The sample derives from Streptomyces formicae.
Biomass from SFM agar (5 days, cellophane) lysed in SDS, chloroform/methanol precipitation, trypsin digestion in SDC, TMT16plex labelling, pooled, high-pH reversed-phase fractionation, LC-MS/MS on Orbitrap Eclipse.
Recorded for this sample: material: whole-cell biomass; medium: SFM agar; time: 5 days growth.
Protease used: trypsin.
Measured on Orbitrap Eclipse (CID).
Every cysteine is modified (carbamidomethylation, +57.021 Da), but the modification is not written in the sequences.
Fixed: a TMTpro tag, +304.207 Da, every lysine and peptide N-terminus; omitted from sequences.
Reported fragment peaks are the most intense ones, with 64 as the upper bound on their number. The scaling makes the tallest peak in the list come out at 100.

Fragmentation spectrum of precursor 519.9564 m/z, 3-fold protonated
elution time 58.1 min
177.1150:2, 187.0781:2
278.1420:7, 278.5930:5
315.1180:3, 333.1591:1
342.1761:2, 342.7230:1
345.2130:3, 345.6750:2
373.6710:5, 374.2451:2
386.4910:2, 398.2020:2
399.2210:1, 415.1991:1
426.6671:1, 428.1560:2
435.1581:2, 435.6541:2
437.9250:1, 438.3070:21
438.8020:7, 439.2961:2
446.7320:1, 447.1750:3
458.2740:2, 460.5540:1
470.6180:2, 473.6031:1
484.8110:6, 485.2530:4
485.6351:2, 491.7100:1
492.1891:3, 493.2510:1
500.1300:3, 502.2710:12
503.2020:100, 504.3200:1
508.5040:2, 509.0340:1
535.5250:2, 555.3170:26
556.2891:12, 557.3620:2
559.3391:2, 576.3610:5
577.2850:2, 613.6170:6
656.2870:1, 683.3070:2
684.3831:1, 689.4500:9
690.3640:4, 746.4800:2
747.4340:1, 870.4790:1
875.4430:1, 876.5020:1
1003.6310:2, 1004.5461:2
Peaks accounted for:
| m/z | ion |
|---|---|
| 278.14 | y5^2 |
| 342.18 | y6^2 +Q |
| 576.36 | b3 +SAL |
| 689.45 | b4 +L |
| 746.48 | b5 +G |
| 333.16 | y6-H2O^2 |
Leading candidate: SALLGEQPPGER
ID confidence: 90%
Modifications: only the fixed ones; Molecular formula: C61[13C]7H113N17[15N]2O22; Theoretical neutral mass: 1556.8483 Da; Precursor error: -0.6 ppm; Explained intensity: 9%; From protein: Putative DeoR-family transcriptional regulator (KY5_5053, A0A291QED3); Location: 290-301; Precursor neutral mass: 1556.847 Da; Order not fixed by the main ion series: S1-L3, P8-R12